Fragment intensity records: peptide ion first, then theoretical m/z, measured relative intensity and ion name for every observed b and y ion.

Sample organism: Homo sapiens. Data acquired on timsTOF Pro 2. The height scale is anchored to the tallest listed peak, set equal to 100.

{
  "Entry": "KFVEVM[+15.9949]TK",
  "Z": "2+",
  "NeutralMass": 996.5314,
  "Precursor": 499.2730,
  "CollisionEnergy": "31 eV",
  "ms2": [[248.16, 54, "y2+"], [276.17, 46, "b2+"], [395.20, 27, "y3+"], [494.26, 37, "y4+"], [504.28, 17, "b4+"], [603.35, 39, "b5+"], [623.31, 28, "y5+"], [722.38, 100, "y6+"], [851.43, 30, "b7+"], [869.44, 26, "y7+"]]
}

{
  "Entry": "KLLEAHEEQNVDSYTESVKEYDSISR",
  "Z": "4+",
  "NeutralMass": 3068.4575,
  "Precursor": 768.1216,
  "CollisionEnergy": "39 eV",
  "ms2": [[375.24, 36, "y3+"], [475.75, 100, "b8++"], [484.31, 70, "b4+"], [499.25, 90, "y8++"], [539.78, 47, "b9++"], [555.35, 62, "b5+"], [577.29, 16, "y5+"], [596.80, 68, "b10++"], [656.82, 60, "y11++"], [692.41, 33, "b6+"], [703.85, 68, "b12++"], [707.35, 44, "y12++"], [740.36, 60, "y6+"], [788.88, 67, "y13++"], [821.45, 69, "b7+"], [832.39, 8, "y14++"], [869.40, 40, "y7+"], [889.91, 48, "y15++"], [939.44, 92, "y16++"], [950.49, 27, "b8+"], [987.46, 47, "b17++"], [996.46, 39, "y17++"], [997.49, 55, "y8+"], [1078.55, 52, "b9+"], [1096.56, 34, "y9+"], [1183.60, 57, "y10+"], [1192.60, 53, "b10+"], [1293.58, 50, "y22++"], [1413.69, 37, "y12+"]]
}

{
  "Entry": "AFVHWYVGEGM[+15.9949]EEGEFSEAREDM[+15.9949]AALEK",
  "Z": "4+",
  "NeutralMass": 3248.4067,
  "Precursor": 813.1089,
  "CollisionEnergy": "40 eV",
  "ms2": [[318.18, 81, "b3+"], [389.24, 30, "y3+"], [397.19, 7, "y7++"], [455.24, 43, "b4+"], [460.28, 71, "y4+"], [480.74, 53, "b8++"], [531.31, 37, "y5+"], [539.76, 66, "y9++"], [545.26, 45, "b9++"], [573.77, 43, "b10++"], [639.80, 69, "y11++"], [641.32, 47, "b5+"], [647.29, 16, "b11++"], [678.35, 41, "y6+"], [683.32, 41, "y12++"], [756.85, 51, "y13++"], [793.38, 85, "y7+"], [804.38, 30, "b6+"], [821.37, 45, "y14++"], [849.89, 100, "y15++"], [869.36, 41, "b15++"], [903.45, 56, "b7+"], [914.41, 58, "y16++"], [922.42, 38, "y8+"], [960.47, 37, "b8+"], [978.93, 99, "y17++"], [1078.52, 60, "y9+"], [1080.96, 27, "y19++"], [1089.52, 23, "b9+"], [1146.54, 68, "b10+"], [1164.50, 50, "b20++"], [1173.99, 38, "y21++"], [1278.60, 26, "y11+"], [1293.57, 37, "b11+"], [1365.63, 51, "y12+"]]
}